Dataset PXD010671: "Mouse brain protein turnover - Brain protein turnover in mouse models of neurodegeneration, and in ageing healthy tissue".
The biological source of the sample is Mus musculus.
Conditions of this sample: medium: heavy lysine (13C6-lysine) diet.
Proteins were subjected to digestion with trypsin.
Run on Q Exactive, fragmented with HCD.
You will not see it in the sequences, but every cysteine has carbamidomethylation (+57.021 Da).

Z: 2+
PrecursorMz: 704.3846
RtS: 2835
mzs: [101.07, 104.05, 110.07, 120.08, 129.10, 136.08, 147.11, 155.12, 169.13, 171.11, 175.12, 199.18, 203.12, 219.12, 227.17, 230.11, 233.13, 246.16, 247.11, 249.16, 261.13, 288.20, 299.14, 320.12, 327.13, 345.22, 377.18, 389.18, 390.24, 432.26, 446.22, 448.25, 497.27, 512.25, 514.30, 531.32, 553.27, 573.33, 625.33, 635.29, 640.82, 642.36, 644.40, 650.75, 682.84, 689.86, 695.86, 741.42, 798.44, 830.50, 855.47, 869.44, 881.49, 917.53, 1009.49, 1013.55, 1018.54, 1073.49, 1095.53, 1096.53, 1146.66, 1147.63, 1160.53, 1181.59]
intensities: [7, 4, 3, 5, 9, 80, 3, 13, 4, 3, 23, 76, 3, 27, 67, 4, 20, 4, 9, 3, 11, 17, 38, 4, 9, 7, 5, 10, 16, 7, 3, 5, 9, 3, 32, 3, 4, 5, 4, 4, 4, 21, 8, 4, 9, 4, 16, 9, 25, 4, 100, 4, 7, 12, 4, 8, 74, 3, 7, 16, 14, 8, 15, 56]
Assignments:
175.12,y1
288.20,y2
514.30,y4
642.36,y5
741.42,y6
798.44,y7
855.47,y8
1018.54,y9
1181.59,y10
227.17,b2
390.24,b3
497.27,y4-NH3
625.33,y5-NH3
199.18,a2
695.86,precursor-NH3++
299.14,internal-YY-CO
327.13,internal-YY
377.18,internal-YGGV
101.07,imm Q
136.08,imm Y
Putative IDs:
  LIYYGGVQPEIR, 99%
Molecular formula: C66H102N16O18; Theoretical neutral mass: 1406.7558 Da; Backbone bonds with an ion: 9 of 11; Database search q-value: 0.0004; From protein: Small G protein signaling modulator 1 (Sgsm1, Q8BPQ7); Residues: 557-568; Taxon: Mus musculus